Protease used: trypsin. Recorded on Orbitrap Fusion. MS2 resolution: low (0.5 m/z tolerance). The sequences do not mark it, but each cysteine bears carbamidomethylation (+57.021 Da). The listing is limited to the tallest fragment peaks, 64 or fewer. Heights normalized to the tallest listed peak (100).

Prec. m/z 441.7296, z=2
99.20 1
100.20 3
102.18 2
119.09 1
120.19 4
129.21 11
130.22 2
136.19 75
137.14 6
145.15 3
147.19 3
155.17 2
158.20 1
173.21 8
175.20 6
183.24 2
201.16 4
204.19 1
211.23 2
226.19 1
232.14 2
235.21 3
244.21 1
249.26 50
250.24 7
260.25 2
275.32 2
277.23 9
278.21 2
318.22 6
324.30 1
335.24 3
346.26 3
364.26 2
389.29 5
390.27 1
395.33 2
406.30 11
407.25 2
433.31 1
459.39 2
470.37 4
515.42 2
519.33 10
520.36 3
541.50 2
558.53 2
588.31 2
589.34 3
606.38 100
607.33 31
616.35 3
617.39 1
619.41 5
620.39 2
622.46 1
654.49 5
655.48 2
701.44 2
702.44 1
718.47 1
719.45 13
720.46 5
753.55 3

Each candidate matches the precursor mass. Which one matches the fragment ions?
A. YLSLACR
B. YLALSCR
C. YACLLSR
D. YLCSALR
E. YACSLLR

A
Looking at matched b and y ions, we get 9 for A, 5 for B, 6 for C, 4 for D and 6 for E.

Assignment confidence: 99%
Peaks accounted for:
ion	m/z
y5	606.38
a2	249.26
y5 iso1	607.33
y6	719.45
y3	406.30
y4	519.33
b2	277.23
y1	175.20
y2-NH3	318.22
y6 iso1	720.46
y3-NH3	389.29
b3-H2O	346.26
y2	335.24
y5-NH3	589.34
b4-H2O	459.39
y3 iso1	407.25
y5-H2O	588.31
b3	364.26
y6-H2O	701.44
y3-NH3 iso1	390.27